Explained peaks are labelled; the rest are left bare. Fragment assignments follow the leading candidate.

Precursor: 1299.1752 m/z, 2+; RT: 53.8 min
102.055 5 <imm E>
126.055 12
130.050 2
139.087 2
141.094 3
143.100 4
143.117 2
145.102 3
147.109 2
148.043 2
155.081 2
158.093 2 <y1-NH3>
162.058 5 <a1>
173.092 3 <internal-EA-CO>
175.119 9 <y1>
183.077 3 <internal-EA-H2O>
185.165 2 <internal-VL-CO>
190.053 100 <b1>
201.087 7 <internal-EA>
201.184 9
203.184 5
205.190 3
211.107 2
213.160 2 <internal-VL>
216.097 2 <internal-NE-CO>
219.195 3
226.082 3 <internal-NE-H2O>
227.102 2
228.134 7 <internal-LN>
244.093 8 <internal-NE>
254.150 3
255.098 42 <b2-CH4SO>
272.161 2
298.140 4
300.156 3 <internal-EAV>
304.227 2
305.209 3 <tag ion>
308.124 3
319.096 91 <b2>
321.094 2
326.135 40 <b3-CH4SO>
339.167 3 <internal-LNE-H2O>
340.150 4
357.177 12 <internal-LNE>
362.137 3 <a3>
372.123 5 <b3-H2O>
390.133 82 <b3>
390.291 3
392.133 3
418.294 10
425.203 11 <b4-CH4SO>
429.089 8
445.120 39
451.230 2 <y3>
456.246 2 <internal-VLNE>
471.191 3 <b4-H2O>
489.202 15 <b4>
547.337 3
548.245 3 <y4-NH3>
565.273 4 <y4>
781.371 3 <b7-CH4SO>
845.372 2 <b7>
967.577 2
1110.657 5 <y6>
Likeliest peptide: (+42.01)-M(+15.99)EAVLNELVSVEDLK(+304.21)NFER
Confidence: very high, 99%
Calculated monoisotopic mass: 2596.3361 Da; Error: -0.1 ppm; Matched intensity: 77%; Cleavages seen: 9 of 18; From protein: Mitochondrial fission 1 protein (Fis1, P84817); Neutral mass: 2596.336 Da

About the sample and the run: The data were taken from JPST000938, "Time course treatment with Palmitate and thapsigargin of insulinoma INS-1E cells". Derived from Rattus rattus. The peptides result from digestion with trypsin. Run on LTQ Orbitrap Velos, fragmented with HCD.